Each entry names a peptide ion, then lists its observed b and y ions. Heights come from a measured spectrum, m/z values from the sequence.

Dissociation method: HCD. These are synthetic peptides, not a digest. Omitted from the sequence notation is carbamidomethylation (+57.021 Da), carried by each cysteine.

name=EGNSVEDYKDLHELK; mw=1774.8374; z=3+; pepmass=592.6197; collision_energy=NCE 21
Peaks
823.905: I = 9 y14²⁺
795.394: I = 18 y13²⁺
758.831: I = 6 b13²⁺
754.409: I = 3 y6
738.372: I = 39 y12²⁺
694.856: I = 52 y11²⁺
645.322: I = 100 y10²⁺
580.801: I = 18 y9²⁺
526.298: I = 6 y4
523.287: I = 30 y8²⁺
441.756: I = 3 y7²⁺
320.195: I = 12 y5²⁺
301.114: I = 3 b3
260.197: I = 12 y2
187.071: I = 6 b2

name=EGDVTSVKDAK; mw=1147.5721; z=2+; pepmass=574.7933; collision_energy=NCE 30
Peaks
962.515: I = 16 y9
931.437: I = 44 b9
847.488: I = 15 y8
748.420: I = 100 y7
647.372: I = 45 y6
560.340: I = 14 y5
510.272: I = 25 y10²⁺
461.272: I = 18 y4
424.248: I = 14 y8²⁺
333.177: I = 14 y3
302.098: I = 46 b3
218.150: I = 92 y2
147.113: I = 20 y1

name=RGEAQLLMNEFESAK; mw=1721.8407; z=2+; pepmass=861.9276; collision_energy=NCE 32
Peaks
1576.742: I = 18 b14
1505.705: I = 13 b13
1418.673: I = 43 b12
1289.631: I = 35 b11
1181.587: I = 6 y10
1142.562: I = 100 b10
1068.503: I = 11 y9
1013.520: I = 39 b9
955.419: I = 22 y8
899.477: I = 74 b8
824.378: I = 25 y7
768.436: I = 90 b7
753.356: I = 12 b13²⁺
710.336: I = 17 y6
709.840: I = 6 b12²⁺
655.352: I = 54 b6
645.319: I = 4 b11²⁺
581.293: I = 42 y5
571.785: I = 76 b10²⁺
542.268: I = 22 b5
507.263: I = 12 b9²⁺
450.242: I = 4 b8²⁺
434.225: I = 32 y4
414.210: I = 7 b4
384.722: I = 12 b7²⁺
343.172: I = 35 b3
305.182: I = 99 y3
218.150: I = 48 y2
147.113: I = 56 y1

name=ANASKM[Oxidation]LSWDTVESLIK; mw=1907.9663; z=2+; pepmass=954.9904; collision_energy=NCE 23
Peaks
1565.824: I = 12 y13
1449.668: I = 36 b13
1437.729: I = 86 y12
1320.625: I = 24 b12
1290.694: I = 72 y11
1221.557: I = 16 b11
1177.610: I = 100 y10
1120.509: I = 32 b10
1090.578: I = 57 y9
1005.482: I = 16 b9
919.472: I = 48 y16²⁺
904.499: I = 62 y8
881.938: I = 15 b16²⁺
862.450: I = 52 y15²⁺
826.932: I = 46 y14²⁺
819.403: I = 26 b8
789.472: I = 62 y7
783.416: I = 32 y13²⁺
768.854: I = 22 b14²⁺
732.371: I = 65 b7
725.338: I = 22 b13²⁺
619.287: I = 55 b6
589.356: I = 33 y5
472.251: I = 28 b5
460.313: I = 51 y4
344.156: I = 26 b4
260.197: I = 38 y2
257.124: I = 17 b3
186.087: I = 21 b2
147.113: I = 31 y1

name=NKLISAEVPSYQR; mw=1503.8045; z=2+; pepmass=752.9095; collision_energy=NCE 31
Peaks
1262.674: I = 44 y11
1149.590: I = 77 y10
1036.506: I = 100 y9
949.474: I = 24 y8
878.437: I = 21 y7
855.493: I = 7 b8
756.425: I = 3 b7
749.394: I = 25 y6
695.888: I = 9 y12²⁺
650.326: I = 40 y5
627.382: I = 4 b6
556.345: I = 4 b5
553.273: I = 2 y4
469.313: I = 25 b4
466.241: I = 3 y3
356.229: I = 57 b3
303.178: I = 2 y2
243.145: I = 39 b2
175.119: I = 7 y1